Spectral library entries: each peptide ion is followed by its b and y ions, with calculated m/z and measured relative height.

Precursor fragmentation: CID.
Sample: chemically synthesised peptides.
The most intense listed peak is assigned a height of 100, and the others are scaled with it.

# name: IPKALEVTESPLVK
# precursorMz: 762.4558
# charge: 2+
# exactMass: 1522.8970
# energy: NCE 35
Product m/z	int	label
246.181	2.2	y2
339.239	7.3	b3
359.265	1.4	y3
376.239	0.3	b7++
387.224	1.7	y7++
410.276	12.1	b4
456.318	16.3	y4
491.284	0.2	b9++
501.279	0.2	y9++
523.360	15.7	b5
534.800	0.7	b10++
543.350	23.7	y5
583.327	2.4	b11++
593.340	0.4	y11++
639.869	4.0	b12++
652.403	22.1	b6
657.387	100.0	y12++
672.393	10.9	y6
689.403	7.3	b13++
705.914	98.7	y13++
751.471	22.3	b7
773.440	29.8	y7
852.519	8.7	b8
872.509	30.6	y8
981.562	19.0	b9
1001.551	38.5	y9
1068.594	18.7	b10
1114.635	34.1	y10
1165.646	1.9	b11
1185.672	35.5	y11
1278.730	6.4	b12
1313.767	12.0	y12
1377.799	10.9	b13
1410.820	1.3	y13
//

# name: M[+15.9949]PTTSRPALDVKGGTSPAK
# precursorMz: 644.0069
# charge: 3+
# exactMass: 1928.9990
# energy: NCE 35
Product m/z	int	label
218.150	0.5	y2
245.095	6.7	b2
309.166	0.1	y7++
315.203	5.7	y3
346.143	1.2	b3
373.214	12.3	y8++
394.192	0.5	b7++
402.235	1.7	y4
422.748	76.2	y9++
447.191	1.5	b4
480.261	3.3	y10++
486.253	2.5	b9++
503.282	1.3	y5
534.223	0.9	b5
536.803	2.1	y11++
543.766	18.3	b10++
560.304	5.6	y6
572.322	1.6	y12++
593.300	6.5	b11++
617.325	100.0	y7
620.848	4.2	y13++
657.348	3.5	b12++
685.858	2.7	b13++
690.324	3.4	b6
698.899	3.1	y14++
714.369	2.0	b14++
742.415	11.3	y15++
745.420	13.2	y8
764.893	1.2	b15++
787.377	0.3	b7
792.939	21.9	y16++
808.409	6.0	b16++
844.489	16.5	y9
856.935	0.7	b17++
858.414	1.4	b8
891.989	28.9	y18++
892.454	28.9	b18++
959.516	2.0	y10
971.498	2.7	b9
1072.600	0.2	y11
1086.525	33.5	b10
1143.637	0.2	y12
1185.593	8.7	b11
1240.690	0.3	y13
1313.688	0.2	b12
//

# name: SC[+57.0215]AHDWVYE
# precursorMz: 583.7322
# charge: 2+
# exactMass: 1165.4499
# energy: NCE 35
Product m/z	int	label
228.587	0.2	b4++
248.070	0.5	b2
286.100	0.2	b5++
311.124	54.2	y2
379.140	0.1	b6++
410.192	2.8	y3
428.674	1.2	b7++
456.166	1.6	b4
460.201	0.5	y7++
510.206	39.1	b8++
540.216	0.9	y8++
571.193	3.5	b5
596.271	1.3	y4
711.298	0.8	y5
757.272	7.2	b6
848.357	0.5	y6
856.341	100.0	b7
919.394	1.5	y7
1019.404	53.7	b8
//

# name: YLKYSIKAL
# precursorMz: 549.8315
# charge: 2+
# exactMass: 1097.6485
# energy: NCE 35
Product m/z	int	label
203.139	16.4	y2
222.663	0.7	y4++
277.155	24.0	b2
284.660	0.3	b4++
328.176	1.3	b5++
331.234	17.5	y3
347.710	0.4	y6++
405.250	9.0	b3
411.758	89.2	y7++
444.318	21.4	y4
448.766	13.9	b7++
468.300	11.6	y8++
484.284	100.0	b8++
531.350	26.6	y5
568.313	19.7	b4
655.345	7.5	b5
694.413	70.8	y6
768.429	35.3	b6
822.508	67.0	y7
896.524	42.6	b7
935.592	2.1	y8
967.561	5.2	b8
//

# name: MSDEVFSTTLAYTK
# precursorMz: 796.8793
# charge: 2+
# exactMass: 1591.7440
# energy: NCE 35
Product m/z	int	label
248.160	4.5	y2
334.107	3.3	b3
399.224	0.3	y7++
411.224	12.8	y3
463.149	8.1	b4
482.261	12.1	y4
516.274	1.9	y9++
562.218	21.0	b5
565.808	0.5	y10++
595.345	8.3	y5
630.330	11.6	y11++
687.843	3.4	y12++
696.393	23.9	y6
709.286	19.1	b6
731.359	5.5	y13++
884.472	41.2	y8
897.366	8.0	b8
998.414	2.7	b9
1031.541	100.0	y9
1111.498	6.0	b10
1130.609	19.7	y10
1182.535	8.7	b11
1259.652	5.8	y11
1345.598	10.8	b12
1374.679	4.6	y12
1446.646	6.7	b13
1461.711	2.5	y13
//

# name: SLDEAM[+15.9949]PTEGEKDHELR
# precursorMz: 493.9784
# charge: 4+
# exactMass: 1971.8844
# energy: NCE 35
Product m/z	int	label
175.119	0.1	y1
185.440	0.1	y4+++
201.123	8.4	b2
209.126	0.1	y3++
277.656	0.4	y4++
288.203	0.5	y2
316.150	2.1	b3
328.502	0.2	y8+++
335.169	0.1	y5++
371.516	0.1	y9+++
399.217	0.4	y6++
417.246	0.3	y3
437.549	5.0	y11+++
445.193	1.3	b4
486.561	2.1	y12+++
510.240	4.4	y13+++
516.230	1.5	b5
519.556	0.1	b14+++
553.254	4.1	y14+++
554.305	0.7	y4
556.770	2.0	y9++
562.570	0.1	b15+++
591.597	100.0	y15+++
600.265	0.1	b16+++
607.294	0.4	y10++
629.291	0.6	y16+++
652.787	0.1	b12++
655.820	13.5	y11++
663.265	0.7	b6
669.331	0.2	y5
710.301	0.2	b13++
729.338	1.3	y12++
760.318	0.1	b7
764.857	2.4	y13++
797.426	0.1	y6
829.378	0.1	y14++
843.352	0.1	b15++
861.366	0.1	b8
886.891	0.1	y15++
1176.473	0.1	b11
//

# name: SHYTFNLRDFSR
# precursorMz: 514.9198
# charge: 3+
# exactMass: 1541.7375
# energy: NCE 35
Product m/z	int	label
175.119	0.4	y1
225.098	12.6	b2
245.108	0.1	b4++
262.151	0.2	y2
388.162	4.5	b3
397.219	0.2	y6++
409.219	2.6	y3
454.241	0.2	y7++
489.209	1.1	b4
510.257	0.4	b8++
524.246	0.6	y4
527.775	2.0	y8++
567.770	2.0	b9++
578.299	17.7	y9++
636.278	0.1	b5
641.304	0.7	b10++
659.831	100.0	y10++
684.820	0.9	b11++
728.360	0.2	y11++
750.321	0.2	b6
863.405	0.1	b7
//

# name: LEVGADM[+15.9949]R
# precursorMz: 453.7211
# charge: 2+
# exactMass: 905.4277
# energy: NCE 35
Product m/z	int	label
175.119	0.5	y1
243.134	62.8	b2
254.613	0.1	y4++
283.124	0.4	y5++
322.154	11.2	y2
332.658	27.9	y6++
342.202	17.8	b3
397.179	1.4	y7++
399.224	2.7	b4
437.181	7.4	y3
470.261	2.5	b5
508.218	6.2	y4
565.240	48.6	y5
585.288	8.3	b6
664.308	100.0	y6
732.323	0.4	b7
793.351	2.5	y7
//

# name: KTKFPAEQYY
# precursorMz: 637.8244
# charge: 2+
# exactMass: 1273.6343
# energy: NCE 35
Product m/z	int	label
182.081	2.7	y1
230.150	6.9	b2
337.205	0.4	b6++
345.145	43.2	y2
358.245	12.6	b3
401.727	3.8	b7++
465.756	13.8	b8++
473.203	8.7	y3
505.313	46.0	b4
523.253	0.5	y8++
547.287	100.0	b9++
602.246	7.4	y4
602.366	7.4	b5
673.283	12.0	y5
673.403	12.0	b6
770.336	89.8	y6
802.446	37.6	b7
917.404	31.5	y7
930.504	68.1	b8
1045.499	14.1	y8
1093.568	9.0	b9
1146.547	35.8	y9
//

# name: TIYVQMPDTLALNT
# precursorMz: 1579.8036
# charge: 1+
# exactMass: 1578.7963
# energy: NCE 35
Product m/z	int	label
477.271	0.7	b4
605.329	4.0	b5
632.361	0.9	y6
736.370	14.6	b6
747.388	0.7	y7
833.423	2.8	b7
844.441	100.0	y8
948.450	13.0	b8
975.482	37.9	y9
1049.497	13.6	b9
1103.540	35.0	y10
1162.581	40.1	b10
1202.609	12.8	y11
1233.618	29.7	b11
1346.702	37.2	b12
1365.672	9.9	y12
1460.745	14.8	b13
1478.756	1.6	y13
//

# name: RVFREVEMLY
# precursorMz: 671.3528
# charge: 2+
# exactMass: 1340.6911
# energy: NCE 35
Product m/z	int	label
256.177	1.8	b2
295.165	8.1	y2
344.698	21.7	b5++
394.232	7.1	b6++
403.245	6.4	b3
426.206	25.7	y3
458.754	100.0	b7++
470.234	3.1	y7++
524.274	74.5	b8++
555.248	1.9	y4
559.346	14.3	b4
580.816	81.3	b9++
593.302	2.0	y9++
654.317	24.1	y5
688.389	1.7	b5
783.359	1.3	y6
787.457	1.5	b6
916.500	6.0	b7
939.460	2.0	y7
1047.540	4.6	b8
1086.529	6.4	y8
1160.625	2.9	b9
1185.597	12.8	y9
//

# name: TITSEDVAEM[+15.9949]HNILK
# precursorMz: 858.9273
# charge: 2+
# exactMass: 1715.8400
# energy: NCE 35
Product m/z	int	label
260.197	7.5	y2
316.187	5.1	b3
373.281	8.9	y3
403.219	2.0	b4
486.253	4.1	y8++
487.324	23.2	y4
532.261	8.5	b5
535.787	3.3	y9++
593.300	5.9	y10++
624.383	24.8	y5
647.288	14.9	b6
657.822	7.5	y11++
672.790	3.1	b12++
701.338	34.5	y12++
729.332	21.3	b13++
746.357	7.1	b7
751.861	100.0	y13++
771.418	34.8	y6
808.403	9.6	y14++
817.394	5.3	b8
900.461	41.8	y7
946.436	4.6	b9
971.498	93.8	y8
1070.566	43.2	y9
1093.472	3.4	b10
1185.593	43.8	y10
1230.531	18.5	b11
1314.636	10.9	y11
1344.574	12.8	b12
1401.668	13.6	y12
1457.658	29.8	b13
1502.716	20.7	y13
1570.742	26.9	b14
//

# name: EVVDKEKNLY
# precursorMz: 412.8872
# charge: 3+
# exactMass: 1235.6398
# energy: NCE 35
Product m/z	int	label
182.081	100.0	y1
229.118	4.6	b2
269.155	1.7	y4++
286.158	0.3	b5++
295.165	15.5	y2
328.187	1.3	b3
333.676	1.3	y5++
397.724	16.5	y6++
409.208	0.1	y3
414.727	7.4	b7++
443.214	0.6	b4
455.237	98.3	y7++
471.748	0.7	b8++
504.772	63.9	y8++
528.290	6.2	b9++
537.303	15.8	y4
554.306	2.1	y9++
571.309	0.6	b5
666.346	2.3	y5
700.351	0.1	b6
794.441	0.1	y6
828.446	0.3	b7
909.468	0.6	y7
942.489	0.1	b8
//